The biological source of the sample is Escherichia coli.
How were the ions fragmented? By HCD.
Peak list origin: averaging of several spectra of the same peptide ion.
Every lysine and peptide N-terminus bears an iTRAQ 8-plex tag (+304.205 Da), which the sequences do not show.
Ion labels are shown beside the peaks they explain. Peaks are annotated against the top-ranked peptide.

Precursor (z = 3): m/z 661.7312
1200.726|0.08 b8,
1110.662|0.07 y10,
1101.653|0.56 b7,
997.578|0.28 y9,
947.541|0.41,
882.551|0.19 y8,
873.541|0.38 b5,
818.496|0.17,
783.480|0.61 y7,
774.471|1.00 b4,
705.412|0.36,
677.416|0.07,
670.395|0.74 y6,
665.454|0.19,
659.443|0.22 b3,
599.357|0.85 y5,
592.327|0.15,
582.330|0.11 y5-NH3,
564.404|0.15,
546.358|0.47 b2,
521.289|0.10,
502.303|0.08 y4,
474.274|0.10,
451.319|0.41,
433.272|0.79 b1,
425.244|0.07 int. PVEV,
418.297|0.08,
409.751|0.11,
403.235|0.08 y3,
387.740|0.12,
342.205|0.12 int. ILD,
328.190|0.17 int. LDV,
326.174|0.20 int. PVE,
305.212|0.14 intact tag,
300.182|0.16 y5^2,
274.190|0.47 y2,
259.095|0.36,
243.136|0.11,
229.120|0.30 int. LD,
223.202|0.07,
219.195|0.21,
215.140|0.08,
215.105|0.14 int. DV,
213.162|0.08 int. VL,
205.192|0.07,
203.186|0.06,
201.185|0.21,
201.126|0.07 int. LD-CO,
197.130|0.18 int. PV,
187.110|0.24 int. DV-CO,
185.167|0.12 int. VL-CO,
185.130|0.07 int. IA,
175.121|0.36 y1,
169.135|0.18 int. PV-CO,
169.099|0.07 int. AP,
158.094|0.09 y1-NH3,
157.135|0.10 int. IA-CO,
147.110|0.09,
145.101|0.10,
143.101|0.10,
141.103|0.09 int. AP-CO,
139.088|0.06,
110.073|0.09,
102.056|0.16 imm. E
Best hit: QILDVLDVIAPVEVR
Posterior probability: 0.99
Modified residues: only the fixed ones | Chemical formula: C83[13C]7H155N22[15N]O26 | Theoretical neutral mass: 1982.1719 Da | Protein: Uncharacterized protein YecJ (yecJ, P0AD10) | Location: 24-38